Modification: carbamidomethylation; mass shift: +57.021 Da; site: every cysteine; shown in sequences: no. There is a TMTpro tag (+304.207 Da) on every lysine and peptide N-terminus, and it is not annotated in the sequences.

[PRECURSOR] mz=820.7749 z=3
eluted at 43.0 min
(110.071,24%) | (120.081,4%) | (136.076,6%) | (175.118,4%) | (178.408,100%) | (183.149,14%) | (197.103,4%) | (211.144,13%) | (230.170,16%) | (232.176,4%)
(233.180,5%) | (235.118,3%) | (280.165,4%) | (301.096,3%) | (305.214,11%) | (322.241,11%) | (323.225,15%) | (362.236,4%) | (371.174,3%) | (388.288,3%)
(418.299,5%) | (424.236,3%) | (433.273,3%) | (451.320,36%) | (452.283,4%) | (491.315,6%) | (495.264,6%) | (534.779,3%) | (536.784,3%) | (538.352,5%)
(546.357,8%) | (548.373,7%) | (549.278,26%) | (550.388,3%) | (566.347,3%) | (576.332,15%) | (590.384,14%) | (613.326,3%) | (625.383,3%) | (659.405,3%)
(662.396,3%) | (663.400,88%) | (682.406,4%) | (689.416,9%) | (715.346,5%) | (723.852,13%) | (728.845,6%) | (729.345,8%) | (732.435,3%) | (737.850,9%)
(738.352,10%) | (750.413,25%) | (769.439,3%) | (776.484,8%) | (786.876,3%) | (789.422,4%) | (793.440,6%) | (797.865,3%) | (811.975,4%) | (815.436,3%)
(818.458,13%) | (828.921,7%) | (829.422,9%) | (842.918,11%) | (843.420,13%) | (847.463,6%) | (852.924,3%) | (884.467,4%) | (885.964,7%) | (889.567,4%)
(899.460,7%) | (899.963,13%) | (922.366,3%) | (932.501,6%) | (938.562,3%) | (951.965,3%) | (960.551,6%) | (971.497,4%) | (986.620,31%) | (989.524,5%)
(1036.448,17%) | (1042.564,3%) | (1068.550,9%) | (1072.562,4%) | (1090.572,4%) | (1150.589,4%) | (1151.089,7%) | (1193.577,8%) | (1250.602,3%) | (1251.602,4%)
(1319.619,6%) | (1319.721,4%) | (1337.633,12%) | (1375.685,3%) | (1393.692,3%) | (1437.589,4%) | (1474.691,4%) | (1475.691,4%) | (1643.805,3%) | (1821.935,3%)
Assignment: GVDLENGTCSHPLIPDK
Probability: 99%
PTMs: only the fixed ones; Formula: C94[13C]14H176N24[15N]4O34S; Theoretical neutral mass: 2459.2976 Da; Matched intensity: 42%; Bond coverage: 15 of 16; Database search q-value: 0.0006; From protein: Isoleucine--tRNA ligase, mitochondrial (IARS2, Q9NSE4); Neutral mass: 2459.303 Da; Specificity: one end was not made by the enzyme
Interpreted peaks: [(110.071, "immonium H"), (305.214, "whole tag"), (362.236, "b_1"), (451.320, "y_1"), (566.347, "y_2"), (576.332, "b_3"), (663.400, "y_3"), (689.416, "b_4"), (728.845, "b_11-H2O^2"), (729.345, "b_11-H2O^2+i"), (737.850, "b_11^2"), (738.352, "b_11^2+i"), (776.484, "y_4"), (818.458, "b_5"), (842.918, "b_13^2"), (843.420, "b_13^2+i"), (889.567, "y_5"), (899.460, "b_14^2"), (899.963, "b_14^2+i"), (932.501, "b_6"), (986.620, "y_6"), (989.524, "b_7"), (1072.562, "b_8-H2O"), (1090.572, "b_8"), (1250.602, "b_9"), (1251.602, "b_9+i"), (1319.619, "b_10-H2O"), (1337.633, "b_10"), (1474.691, "b_11"), (1475.691, "b_11+i")]

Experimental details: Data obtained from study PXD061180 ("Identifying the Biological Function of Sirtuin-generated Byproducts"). The sample originates from Homo sapiens. Digestion: trypsin. Spectra from Orbitrap Fusion Lumos, fragmentation method HCD.